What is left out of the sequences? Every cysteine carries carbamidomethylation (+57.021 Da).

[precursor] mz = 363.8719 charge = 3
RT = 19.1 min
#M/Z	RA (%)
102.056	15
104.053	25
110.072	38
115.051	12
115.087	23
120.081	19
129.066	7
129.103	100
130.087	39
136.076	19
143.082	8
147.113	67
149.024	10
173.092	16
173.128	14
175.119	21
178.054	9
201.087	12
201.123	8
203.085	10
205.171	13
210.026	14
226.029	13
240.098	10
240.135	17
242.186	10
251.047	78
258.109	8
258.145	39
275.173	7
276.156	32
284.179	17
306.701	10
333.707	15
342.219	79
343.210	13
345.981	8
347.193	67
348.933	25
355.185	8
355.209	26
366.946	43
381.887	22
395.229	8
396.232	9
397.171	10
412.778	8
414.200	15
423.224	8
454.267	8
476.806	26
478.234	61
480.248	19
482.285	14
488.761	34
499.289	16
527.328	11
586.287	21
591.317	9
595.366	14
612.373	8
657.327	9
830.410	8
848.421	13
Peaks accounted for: y1 at 147.113 | y2 at 276.156 | y3 at 347.193 | y4 at 478.234 | y5 at 591.317 | y7 at 848.421 | y8^2 at 488.761 | b2 at 242.186 | b4 at 499.289 | b5 at 612.373 | y1-H2O at 129.103 | y1-NH3 at 130.087 | y2-H2O at 258.145 | y7-H2O at 830.410 | y8-NH3^2 at 480.248 | E immonium at 102.056 | M immonium at 104.053
Sequence: IKEQLMAEK (prob. 99%)
Modifications: none | Calculated monoisotopic mass: 1088.5900 Da | Explained intensity: 41% | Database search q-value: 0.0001 | Taxon: Homo sapiens | Neutral mass: 1088.594 Da | Order not fixed by the main ion series: E3-Q4

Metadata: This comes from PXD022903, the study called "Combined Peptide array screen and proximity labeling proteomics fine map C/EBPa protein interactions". The sample under study is from Homo sapiens. Experimental condition: strain: NB4; material: cells; extract: neutravidin pulldown of biotinylated proteins; method: BioID, label-free DDA, Q Exactive HF-X. The digesting enzyme was trypsin. Dissociation method: HCD.